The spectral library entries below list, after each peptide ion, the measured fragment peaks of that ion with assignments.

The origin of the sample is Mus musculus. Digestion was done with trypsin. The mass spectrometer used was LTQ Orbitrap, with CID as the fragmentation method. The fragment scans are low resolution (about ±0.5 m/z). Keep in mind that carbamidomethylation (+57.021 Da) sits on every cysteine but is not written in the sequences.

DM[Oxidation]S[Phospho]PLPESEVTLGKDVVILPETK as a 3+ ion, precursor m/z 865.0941
474.2 111 y4
568.8 44
587.3 40 y5
600.1 56
612.2 70
640.3 47 b5
651.9 61
700.4 47 y6
707.0 72 y13++
745.3 108 y21-H3PO4+++
756.5 30 y14++
775.5 30
794.7 26
797.7 35
799.5 94 y7
800.5 78
801.3 46
811.3 60
815.5 60
816.3 68
820.9 62
825.1 999
826.5 188
831.3 33
832.5 354 parent-H3PO4+++
834.3 25
837.6 57
839.9 73
844.0 70
849.1 45 b16-H3PO4++
855.7 32
898.1 72
941.6 28
945.8 38
955.2 25 b18-H3PO4++
968.9 43
975.3 24
977.6 902 y18++
995.2 30
1004.1 25 b18++
1013.5 50 y9
1035.3 36
1048.4 28
1060.5 68
1062.8 46
1067.0 62
1067.9 38
1069.7 26
1074.0 24
1082.7 679 y20++
1085.7 52
1092.6 32
1099.6 180
1100.4 59
1108.8 28
1116.9 89
1117.6 216 y21-H3PO4++
1157.3 30
1166.0 140 y21++
1166.7 145
1181.4 24 b10
1198.5 26
1199.2 27
1480.9 26
Confidence: 98%